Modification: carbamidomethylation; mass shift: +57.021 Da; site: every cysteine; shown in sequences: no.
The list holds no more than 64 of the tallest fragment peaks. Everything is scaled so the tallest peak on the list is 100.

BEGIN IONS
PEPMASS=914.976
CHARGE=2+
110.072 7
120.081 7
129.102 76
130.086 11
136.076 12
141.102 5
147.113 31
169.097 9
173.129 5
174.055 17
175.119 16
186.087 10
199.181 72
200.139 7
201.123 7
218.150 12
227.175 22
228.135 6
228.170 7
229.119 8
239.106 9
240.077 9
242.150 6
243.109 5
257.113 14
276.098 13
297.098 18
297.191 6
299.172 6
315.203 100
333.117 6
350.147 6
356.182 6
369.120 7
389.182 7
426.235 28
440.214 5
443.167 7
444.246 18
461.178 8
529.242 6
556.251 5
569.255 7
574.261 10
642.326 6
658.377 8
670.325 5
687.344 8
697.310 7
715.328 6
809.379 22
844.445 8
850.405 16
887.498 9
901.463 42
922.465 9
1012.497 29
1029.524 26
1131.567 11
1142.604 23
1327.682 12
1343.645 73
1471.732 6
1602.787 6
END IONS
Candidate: LIGW[Dioxidation]GQIQGGETIEPAK [0.90]
Modified residues: dioxidation on W4; Chemical formula: C81H129N21O27; Monoisotopic mass: 1827.9367 Da; Cleavages seen: 11 of 16; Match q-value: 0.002; Measured neutral mass: 1827.937 Da
Peak assignments: 129.10 -> y(1)-H2O, 130.09 -> y(1)-NH3, 141.10 -> PA-CO internal, 147.11 -> y(1), 169.10 -> PA internal, 186.09 -> GQ internal, 199.18 -> a(2), 200.14 -> y(2)-H2O, 201.12 -> y(2)-NH3, 218.15 -> y(2), 227.18 -> b(2), 242.15 -> QI internal, 243.11 -> QGG internal, 276.10 -> GW[Dioxidation] internal, 297.19 -> y(3)-H2O, 299.17 -> GQI internal, 315.20 -> y(3), 333.12 -> GW[Dioxidation]G internal, 389.18 -> IGW[Dioxidation] internal, 426.24 -> y(4)-H2O, 444.25 -> y(4), 461.18 -> GW[Dioxidation]GQ internal, 658.38 -> y(6), 670.33 -> b(6)-NH3, 687.34 -> b(6), 844.45 -> y(8), 901.46 -> y(9), 1012.50 -> y(10)-NH3, 1029.52 -> y(10), 1142.60 -> y(11), 1327.68 -> y(13), 1602.79 -> y(15)

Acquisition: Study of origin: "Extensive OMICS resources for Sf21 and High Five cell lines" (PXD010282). Species in the dataset: Spodoptera frugiperda and Trichoplusia ni. The sample: strain: Sf21; material: cells; extract: tryptic peptides, high pH reversed-phase prefractionated; method: MaxQuant Andromeda peak list, HCD FTMS. Peptides were produced with trypsin as the protease. These are deconvoluted peaks, so an ion of higher charge, the precursor included, can appear at its 1+ m/z.